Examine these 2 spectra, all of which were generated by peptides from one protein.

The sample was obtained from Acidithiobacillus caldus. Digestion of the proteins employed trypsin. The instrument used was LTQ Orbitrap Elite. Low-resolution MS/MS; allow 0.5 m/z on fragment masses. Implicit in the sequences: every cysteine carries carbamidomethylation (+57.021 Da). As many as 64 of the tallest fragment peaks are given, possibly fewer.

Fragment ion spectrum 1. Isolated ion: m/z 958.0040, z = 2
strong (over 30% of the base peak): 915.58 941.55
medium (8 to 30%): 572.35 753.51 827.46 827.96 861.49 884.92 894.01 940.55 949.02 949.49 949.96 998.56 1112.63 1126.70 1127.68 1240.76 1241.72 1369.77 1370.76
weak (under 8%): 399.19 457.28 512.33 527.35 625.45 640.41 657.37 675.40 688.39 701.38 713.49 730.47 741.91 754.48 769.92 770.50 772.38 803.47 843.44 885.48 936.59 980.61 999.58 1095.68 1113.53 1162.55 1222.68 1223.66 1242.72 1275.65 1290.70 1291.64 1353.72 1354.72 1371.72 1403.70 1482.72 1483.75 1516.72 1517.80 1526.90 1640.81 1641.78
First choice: MTAELENPYILLHDKK, 0.99
Peak annotations:
  527.35 y4
  640.41 y5
  657.37 b6-H2O
  675.40 b6
  741.91 y12^2+
  753.51 y6
  754.48 y6 isotope
  772.38 b7-NH3
  884.92 b15^2+
  949.02 p-H2O^2+
  1126.70 y9
  1127.68 y9 isotope
  1162.55 b10
  1222.68 y10-H2O
  1223.66 y10-NH3
  1240.76 y10
  1275.65 b11
  1369.77 y11
  1640.81 b14
  1641.78 b14 isotope

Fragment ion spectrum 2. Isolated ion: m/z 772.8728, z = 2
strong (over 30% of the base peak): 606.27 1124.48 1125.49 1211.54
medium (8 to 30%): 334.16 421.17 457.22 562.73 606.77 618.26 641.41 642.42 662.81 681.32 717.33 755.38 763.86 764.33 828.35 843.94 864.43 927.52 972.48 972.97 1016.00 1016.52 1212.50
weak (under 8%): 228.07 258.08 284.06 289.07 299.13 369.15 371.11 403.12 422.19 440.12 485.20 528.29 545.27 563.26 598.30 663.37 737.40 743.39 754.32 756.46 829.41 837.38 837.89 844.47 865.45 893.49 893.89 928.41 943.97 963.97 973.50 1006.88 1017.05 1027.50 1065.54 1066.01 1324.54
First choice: GYISPYFVNNQDK, 0.99
Peak annotations:
  334.16 b3
  403.12 b4-H2O
  421.17 b4
  422.19 b4 isotope
  562.73 y9^2+
  606.27 y10^2+
  618.26 y5
  662.81 y11^2+
  663.37 b6-H2O
  681.32 b6
  717.33 y6
  763.86 p-H2O^2+
  828.35 b7
  829.41 b7 isotope
  864.43 y7
  865.45 y7 isotope
  927.52 b8
  928.41 b8 isotope
  1027.50 y8
  1124.48 y9
  1125.49 y9 isotope
  1211.54 y10
  1212.50 y10 isotope
  1324.54 y11

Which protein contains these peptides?
Chaperonin GroEL (groEL, A0A1E7YW66).

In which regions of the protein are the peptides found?
GYISPYFVNNQDK (198-210), MTAELENPYILLHDKK (211-226).

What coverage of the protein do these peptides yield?
29 of 549 residues; coverage 5%.